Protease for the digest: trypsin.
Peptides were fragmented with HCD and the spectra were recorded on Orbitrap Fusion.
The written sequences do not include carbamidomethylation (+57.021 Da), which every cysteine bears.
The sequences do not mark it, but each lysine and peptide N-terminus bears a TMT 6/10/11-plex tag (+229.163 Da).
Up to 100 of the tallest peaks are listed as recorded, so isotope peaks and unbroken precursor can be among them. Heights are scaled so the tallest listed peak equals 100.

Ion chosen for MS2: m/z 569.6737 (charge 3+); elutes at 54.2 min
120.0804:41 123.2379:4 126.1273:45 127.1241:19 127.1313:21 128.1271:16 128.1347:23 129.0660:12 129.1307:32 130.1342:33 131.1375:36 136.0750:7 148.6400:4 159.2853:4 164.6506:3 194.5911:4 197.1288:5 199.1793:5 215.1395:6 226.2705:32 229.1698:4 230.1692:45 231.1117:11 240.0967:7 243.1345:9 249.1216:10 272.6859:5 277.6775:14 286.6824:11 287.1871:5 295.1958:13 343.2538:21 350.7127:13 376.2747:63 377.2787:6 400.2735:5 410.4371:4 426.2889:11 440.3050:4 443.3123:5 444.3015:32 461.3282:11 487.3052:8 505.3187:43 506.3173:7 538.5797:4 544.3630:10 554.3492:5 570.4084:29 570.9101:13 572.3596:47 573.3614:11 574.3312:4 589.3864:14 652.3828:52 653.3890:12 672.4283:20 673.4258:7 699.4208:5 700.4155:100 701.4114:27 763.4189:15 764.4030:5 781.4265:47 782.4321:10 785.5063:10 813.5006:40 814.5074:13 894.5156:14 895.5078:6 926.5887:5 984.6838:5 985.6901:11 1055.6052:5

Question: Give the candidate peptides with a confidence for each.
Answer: LTQQLIEFEK
Assignment confidence: very strong

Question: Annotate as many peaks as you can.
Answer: 700.42 [b4], 376.27 [y1], 652.38 [y3], 781.43 [y4], 572.36 [b3], 126.13 [reporter ion], 230.17 [intact tag], 505.32 [y2], 120.08 [Imm-F], 813.50 [b5], 131.14 [reporter ion], 130.13 [reporter ion], 444.30 [b2], 129.13 [reporter ion], 128.13 [reporter ion], 127.13 [reporter ion], 343.25 [b1], 127.12 [reporter ion], 128.13 [reporter ion], 763.42 [y4-H2O], 894.52 [y5], 814.51 [b5 isotope], 653.39 [y3 isotope], 426.29 [b2-H2O], 573.36 [b3 isotope], 544.36 [a3], 785.51 [a5], 782.43 [y4 isotope], 243.13 [int. IE], 487.31 [y2-H2O], 506.32 [y2 isotope], 377.28 [y1 isotope], 215.14 [int. IE-CO], 926.59 [b6], 554.35 [b3-H2O], 764.40 [y4-NH3]

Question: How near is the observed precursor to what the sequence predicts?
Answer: The mass error is -1.6 ppm, as the calculated m/z is 569.6746.

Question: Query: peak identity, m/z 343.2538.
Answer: Identity of m/z 343.2538: b1 - the first residue (L), charge 1+.